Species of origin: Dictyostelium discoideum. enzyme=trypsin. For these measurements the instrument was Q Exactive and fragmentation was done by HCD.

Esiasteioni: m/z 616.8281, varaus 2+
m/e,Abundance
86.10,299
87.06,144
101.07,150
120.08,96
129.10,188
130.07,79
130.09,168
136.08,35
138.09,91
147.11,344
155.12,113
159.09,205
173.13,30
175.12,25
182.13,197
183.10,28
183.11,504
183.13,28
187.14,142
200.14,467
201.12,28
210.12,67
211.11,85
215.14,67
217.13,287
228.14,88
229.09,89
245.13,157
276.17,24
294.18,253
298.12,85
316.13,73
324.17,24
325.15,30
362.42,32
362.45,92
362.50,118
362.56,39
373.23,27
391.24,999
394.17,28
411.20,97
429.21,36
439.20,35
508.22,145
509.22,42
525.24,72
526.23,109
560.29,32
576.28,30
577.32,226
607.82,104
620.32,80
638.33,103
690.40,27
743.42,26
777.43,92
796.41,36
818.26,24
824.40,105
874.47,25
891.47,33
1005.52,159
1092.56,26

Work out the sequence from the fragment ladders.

Since the precursor at m/z 616.8281 has charge 2+, its neutral mass is 1231.642 Da.

With water plus a proton (19.018) as the starting point, the y ladder from the C-terminus reads:
y1 147.11: +128.09 = K
y2 294.18: +147.07 = F
y3 391.24: +97.06 = P
y4 577.32: +186.08 = W
y5 690.40: +113.08 = L/I
y6 777.43: +87.03 = S
y7 891.47: +114.04 = N
y8 1005.52: +114.05 = N
How far from the last y ion to MH+? 227.13 = tentatively A + R, or L/I + N, or Q + V, order unknown

Combined: [gap 227.13]NNSLWPFK. These steps give only the mass of each gap. L = Leu or Ile.

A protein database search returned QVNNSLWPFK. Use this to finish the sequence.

- QV: calculated 227.127, observed 227.13
Peptide mass: 1231.635 Da (calculated).

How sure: 99%
Peak identities:
86.10	imm. L/I
87.06	imm. N
101.07	a1
120.08	imm. F
129.10	y1-H2O
130.09	y1-NH3
147.11	y1
159.09	imm. W
173.13	int SL-CO
183.11	int SL-H2O
200.14	a2
201.12	int SL
210.12	b2-H2O
211.11	b2-NH3
217.13	int PF-CO
228.14	b2
229.09	int NN
245.13	int PF
294.18	y2
298.12	int NNS-H2O
316.13	int NNS
324.17	b3-H2O
325.15	b3-NH3
373.23	y3-H2O
391.24	y3
429.21	int NNSL
439.20	b4-NH3
525.24	b5-H2O
526.23	b5-NH3
560.29	y4-NH3
577.32	y4
607.82	prec-H2O^2
638.33	b6-H2O
690.40	y5
777.43	y6
824.40	b7-H2O
891.47	y7
1005.52	y8